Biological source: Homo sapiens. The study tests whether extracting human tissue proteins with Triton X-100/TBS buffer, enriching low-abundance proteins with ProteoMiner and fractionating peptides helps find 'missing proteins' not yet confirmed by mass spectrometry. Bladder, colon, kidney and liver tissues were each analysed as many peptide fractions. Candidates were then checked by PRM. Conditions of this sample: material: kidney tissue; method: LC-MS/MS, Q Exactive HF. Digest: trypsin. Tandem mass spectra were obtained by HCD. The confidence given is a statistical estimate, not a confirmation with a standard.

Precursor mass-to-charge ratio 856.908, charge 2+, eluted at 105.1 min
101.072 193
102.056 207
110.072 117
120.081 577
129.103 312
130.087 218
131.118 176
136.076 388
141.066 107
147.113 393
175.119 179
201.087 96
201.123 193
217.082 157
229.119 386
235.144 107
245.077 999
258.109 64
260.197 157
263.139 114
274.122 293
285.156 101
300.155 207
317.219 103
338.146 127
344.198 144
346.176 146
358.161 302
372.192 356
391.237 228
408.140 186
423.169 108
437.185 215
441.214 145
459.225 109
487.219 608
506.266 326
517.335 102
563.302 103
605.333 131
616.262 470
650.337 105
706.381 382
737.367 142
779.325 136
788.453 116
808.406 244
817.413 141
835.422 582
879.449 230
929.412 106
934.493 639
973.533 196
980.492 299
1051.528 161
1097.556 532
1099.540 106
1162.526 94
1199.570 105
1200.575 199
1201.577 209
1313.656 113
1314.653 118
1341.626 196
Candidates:
#1 [Gln->pyro-Glu]-QFIDEYVETVDMLK [99%]
Chemical formula: C78H117N15O26S | Intensity explained: 67% | Bond coverage: 11 of 13 | Source protein: Phosphoinositide 3-kinase adapter protein 1 (PIK3AP1, Q6ZUJ8) | Residues: 389-402 | Protein's organism: Homo sapiens | Order taken from the database: Q1-I3
Peak labels: 101.072 (immonium Q); 102.056 (immonium E); 120.081 (immonium F); 129.103 (y1-18); 130.087 (y1-17); 136.076 (immonium Y); 147.113 (y1); 201.123 (int. TV); 217.082 (int. DE-28); 229.119 (int. ID); 235.144 (int. YV-28); 245.077 (int. DE); 260.197 (y2); 263.139 (int. YV); 344.198 (a3); 358.161 (int. IDE); 372.192 (b3); 391.237 (y3); 408.140 (int. DEY); 459.225 (a4); 487.219 (b4); 506.266 (y4); 605.333 (y5); 616.262 (b5); 706.381 (y6); 779.325 (b6); 817.413 (y7-18); 835.422 (y7); 934.493 (y8); 1097.556 (y9); 1341.626 (y11)